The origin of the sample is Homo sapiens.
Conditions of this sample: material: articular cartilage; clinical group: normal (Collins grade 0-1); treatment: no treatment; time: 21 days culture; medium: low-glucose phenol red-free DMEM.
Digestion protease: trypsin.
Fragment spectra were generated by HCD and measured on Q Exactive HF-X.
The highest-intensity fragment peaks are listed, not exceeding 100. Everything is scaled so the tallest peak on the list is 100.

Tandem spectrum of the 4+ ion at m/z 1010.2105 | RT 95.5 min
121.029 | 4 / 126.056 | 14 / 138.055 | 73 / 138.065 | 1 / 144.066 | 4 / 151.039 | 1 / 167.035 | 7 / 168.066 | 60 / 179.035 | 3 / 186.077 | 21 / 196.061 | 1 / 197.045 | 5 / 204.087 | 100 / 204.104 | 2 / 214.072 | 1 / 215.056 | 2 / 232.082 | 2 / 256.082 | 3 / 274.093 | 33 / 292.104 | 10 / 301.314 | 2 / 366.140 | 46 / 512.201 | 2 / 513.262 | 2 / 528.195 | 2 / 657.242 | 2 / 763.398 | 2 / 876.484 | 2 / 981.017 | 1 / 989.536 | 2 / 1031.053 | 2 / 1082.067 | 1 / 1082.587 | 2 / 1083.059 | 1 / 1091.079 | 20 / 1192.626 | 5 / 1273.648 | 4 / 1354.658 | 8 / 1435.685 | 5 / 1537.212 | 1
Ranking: not identified